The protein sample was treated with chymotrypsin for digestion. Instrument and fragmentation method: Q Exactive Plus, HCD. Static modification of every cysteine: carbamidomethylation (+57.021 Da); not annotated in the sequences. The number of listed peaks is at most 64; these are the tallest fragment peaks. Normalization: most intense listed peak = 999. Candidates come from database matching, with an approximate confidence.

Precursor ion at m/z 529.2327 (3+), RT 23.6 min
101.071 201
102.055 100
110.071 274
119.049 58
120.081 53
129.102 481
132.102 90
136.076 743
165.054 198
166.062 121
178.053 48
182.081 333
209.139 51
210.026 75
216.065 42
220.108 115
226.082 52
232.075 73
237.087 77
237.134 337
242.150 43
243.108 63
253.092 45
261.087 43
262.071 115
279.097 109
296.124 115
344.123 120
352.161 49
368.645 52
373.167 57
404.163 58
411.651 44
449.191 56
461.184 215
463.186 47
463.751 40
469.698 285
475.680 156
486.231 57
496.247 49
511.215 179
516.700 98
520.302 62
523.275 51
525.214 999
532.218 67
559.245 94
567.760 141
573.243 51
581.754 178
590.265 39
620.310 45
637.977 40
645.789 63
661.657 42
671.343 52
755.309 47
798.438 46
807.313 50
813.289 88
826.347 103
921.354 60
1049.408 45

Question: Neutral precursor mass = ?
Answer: The m/z less the proton mass (1.00728), all multiplied by 3, is 1584.676 Da.

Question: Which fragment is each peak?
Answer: Q immonium 101.07; H immonium 110.07; Y immonium 136.08; y1 182.08; a2 209.14; b2 237.13; internal-QL 242.15; internal-NQ 243.11; internal-HD 253.09; y2-NH3 279.10; y2 296.12; b3 352.16; b6++ 368.65; b7++ 404.16; b8++ 461.18; b9-NH3++ 516.70; b9++ 525.21; b10-NH3++ 573.24; b10++ 581.75; b11++ 645.79; b7 807.31; b8 921.35

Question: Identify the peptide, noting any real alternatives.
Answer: {"VHDSCHANQLQNY": "very strong, 99%"}

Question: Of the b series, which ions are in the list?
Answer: b2, b3, b6, b7, b8, b9, b10 and b11.

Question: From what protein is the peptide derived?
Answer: TP53-binding protein 1 (TP53BP1, Q12888), residues 1831 to 1843.

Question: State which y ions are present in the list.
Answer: y1 and y2.